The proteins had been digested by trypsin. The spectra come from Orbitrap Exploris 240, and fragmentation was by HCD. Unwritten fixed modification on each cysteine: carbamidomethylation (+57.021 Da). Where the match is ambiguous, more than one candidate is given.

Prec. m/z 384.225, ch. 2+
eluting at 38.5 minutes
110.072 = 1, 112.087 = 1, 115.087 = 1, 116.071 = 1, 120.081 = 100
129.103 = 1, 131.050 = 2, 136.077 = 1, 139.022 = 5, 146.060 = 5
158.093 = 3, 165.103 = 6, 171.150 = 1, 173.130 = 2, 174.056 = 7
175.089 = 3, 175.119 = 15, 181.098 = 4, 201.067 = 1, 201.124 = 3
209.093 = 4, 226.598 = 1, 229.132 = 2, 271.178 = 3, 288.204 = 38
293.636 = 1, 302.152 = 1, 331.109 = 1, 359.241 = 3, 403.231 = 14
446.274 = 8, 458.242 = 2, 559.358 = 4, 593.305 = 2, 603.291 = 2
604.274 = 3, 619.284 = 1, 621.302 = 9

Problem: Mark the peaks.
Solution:
mz,ion
175.119,y1 +R
288.204,y2 +I
359.241,y3 +A
446.274,y4 +S
559.358,y5 +L
209.093,b2 +[-17.0265]-QP
158.093,y1-NH3
271.178,y2-NH3
181.098,a2
112.087,immonium R-NH3

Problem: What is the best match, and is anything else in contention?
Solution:
  [-17.0265]-QPLSAIR (0.99)

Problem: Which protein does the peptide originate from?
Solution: YlmG homolog protein 1-1, chloroplastic (YLMG1-1, Q9SRS3), residues 182 to 188; it is shared, with other genes numbering 7.

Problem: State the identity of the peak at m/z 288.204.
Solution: The signal at m/z 288.204 is annotated y2: the last 2 residues (IR), charge 1+.